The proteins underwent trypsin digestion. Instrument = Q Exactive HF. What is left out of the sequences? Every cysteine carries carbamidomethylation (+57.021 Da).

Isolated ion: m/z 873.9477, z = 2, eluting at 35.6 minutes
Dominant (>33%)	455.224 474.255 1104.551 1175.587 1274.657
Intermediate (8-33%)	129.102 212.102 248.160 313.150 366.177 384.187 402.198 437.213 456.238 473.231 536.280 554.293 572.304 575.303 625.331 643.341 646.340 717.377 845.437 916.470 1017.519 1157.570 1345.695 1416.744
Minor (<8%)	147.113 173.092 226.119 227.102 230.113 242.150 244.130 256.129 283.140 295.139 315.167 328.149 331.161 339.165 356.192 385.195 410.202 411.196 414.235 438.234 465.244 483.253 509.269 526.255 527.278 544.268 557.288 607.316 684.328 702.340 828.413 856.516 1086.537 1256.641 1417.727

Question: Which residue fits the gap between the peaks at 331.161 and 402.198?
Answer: With a residue mass of 71.037, alanine (A) matches the gap of 71.037.

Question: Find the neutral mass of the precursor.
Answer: (m/z − 1.00728) × 2 = 1745.881 Da.

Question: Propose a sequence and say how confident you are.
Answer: {"GTATAAVASTAQAATPETK": 0.99}

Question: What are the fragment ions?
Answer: y1 147.113; y2 248.160; y4 474.255; y5 575.303; y6 646.340; y7 717.377; y8 845.437; y9 916.470; y10 1017.519; y10 2+ 509.269; y11 1104.551; y12 1175.587; y13 1274.657; y14 1345.695; y15 1416.744; b3 230.113; b4 331.161; b5 402.198; b6 473.231; b7 572.304; b8 643.341; y1-H2O 129.102; y5-H2O 557.288; y8-NH3 828.413; y11-H2O 1086.537; y11-NH3 2+ 544.268; y12-H2O 1157.570; y13-H2O 1256.641; b3-H2O 212.102; b4-H2O 313.150; b5-H2O 384.187; b6-H2O 455.224; b7-H2O 554.293; b8-H2O 625.331; int TA 173.092; int ATA-H2O 226.119; int PE 227.102; int AAV 242.150; int ATA 244.130; int ATAA 315.167; int TPE 328.149

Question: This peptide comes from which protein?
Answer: Uncharacterized protein (100677997, A0A7M7IVL4), residues 764 to 782.

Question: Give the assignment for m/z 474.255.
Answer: The identity of the m/z 474.255 peak is y4: the last 4 residues (PETK), charge 1+.

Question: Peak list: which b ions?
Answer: b3, b4, b5, b6, b7 and b8.